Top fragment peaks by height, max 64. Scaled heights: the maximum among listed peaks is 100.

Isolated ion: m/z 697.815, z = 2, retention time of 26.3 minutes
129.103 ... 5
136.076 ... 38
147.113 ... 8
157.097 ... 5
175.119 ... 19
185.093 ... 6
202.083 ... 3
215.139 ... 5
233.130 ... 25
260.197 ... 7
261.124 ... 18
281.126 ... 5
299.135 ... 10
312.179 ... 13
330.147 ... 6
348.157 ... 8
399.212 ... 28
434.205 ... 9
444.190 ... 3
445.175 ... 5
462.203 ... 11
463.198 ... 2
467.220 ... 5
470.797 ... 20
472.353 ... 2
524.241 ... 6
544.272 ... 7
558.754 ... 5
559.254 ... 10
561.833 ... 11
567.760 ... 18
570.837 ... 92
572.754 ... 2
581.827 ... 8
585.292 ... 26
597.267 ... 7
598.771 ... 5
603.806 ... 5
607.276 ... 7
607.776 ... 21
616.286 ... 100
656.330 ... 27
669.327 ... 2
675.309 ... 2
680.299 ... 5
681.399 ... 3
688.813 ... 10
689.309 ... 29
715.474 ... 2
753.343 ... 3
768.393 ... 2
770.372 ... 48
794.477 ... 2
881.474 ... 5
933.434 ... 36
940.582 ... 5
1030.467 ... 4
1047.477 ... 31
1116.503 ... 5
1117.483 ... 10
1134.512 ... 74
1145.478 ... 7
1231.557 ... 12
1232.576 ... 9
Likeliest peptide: YPSNYNAWSHR (99%)
Elemental formula: C63H83N19O18 | Monoisotopic mass: 1393.6163 Da | Share of listed intensity explained: 74% | Bonds covered: 10 of 10 | From protein: Protein prenyltransferase alpha subunit repeat-containing protein 1 (PTAR1, Q7Z6K3) | Residues: 191-201 | Precursor neutral mass: 1393.615 Da | Order taken from the database: none
Peak annotations:
129.103 ... 5 <n/a>
136.076 ... 38 <immonium Y>
147.113 ... 8 <n/a>
157.097 ... 5 <int(PS-28)>
175.119 ... 19 <y(1)>
185.093 ... 6 <int(PS)>
202.083 ... 3 <int(SN)>
215.139 ... 5 <n/a>
233.130 ... 25 <a(2)>
260.197 ... 7 <n/a>
261.124 ... 18 <b(2)>
281.126 ... 5 <int(PSN-18)>
299.135 ... 10 <int(PSN)>
312.179 ... 13 <y(2)>
330.147 ... 6 <b(3)-18>
348.157 ... 8 <b(3)>
399.212 ... 28 <y(3)>
434.205 ... 9 <a(4)>
444.190 ... 3 <b(4)-18>
445.175 ... 5 <b(4)-17>
462.203 ... 11 <b(4)>
463.198 ... 2 <int(NYNA)>
467.220 ... 5 <y(7)(2+)>
470.797 ... 20 <n/a>
472.353 ... 2 <n/a>
524.241 ... 6 <y(8)(2+)>
544.272 ... 7 <n/a>
558.754 ... 5 <y(9)-18(2+)>
559.254 ... 10 <n/a>
561.833 ... 11 <n/a>
567.760 ... 18 <y(9)(2+)>
570.837 ... 92 <n/a>
572.754 ... 2 <n/a>
581.827 ... 8 <n/a>
585.292 ... 26 <y(4)>
597.267 ... 7 <n/a>
598.771 ... 5 <n/a>
603.806 ... 5 <n/a>
607.276 ... 7 <y(10)-18(2+)>
607.776 ... 21 <y(10)-17(2+)>
616.286 ... 100 <y(10)(2+)>
656.330 ... 27 <y(5)>
669.327 ... 2 <n/a>
675.309 ... 2 <n/a>
680.299 ... 5 <n/a>
681.399 ... 3 <n/a>
688.813 ... 10 <p-18(2+)>
689.309 ... 29 <p-17(2+)>
715.474 ... 2 <n/a>
753.343 ... 3 <y(6)-17>
768.393 ... 2 <n/a>
770.372 ... 48 <y(6)>
794.477 ... 2 <n/a>
881.474 ... 5 <n/a>
933.434 ... 36 <y(7)>
940.582 ... 5 <n/a>
1030.467 ... 4 <n/a>
1047.477 ... 31 <y(8)>
1116.503 ... 5 <y(9)-18>
1117.483 ... 10 <y(9)-17>
1134.512 ... 74 <y(9)>
1145.478 ... 7 <n/a>
1231.557 ... 12 <y(10)>
1232.576 ... 9 <n/a>

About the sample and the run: Species: Homo sapiens. Proteolysis was carried out with trypsin. Fragmentation mode: HCD.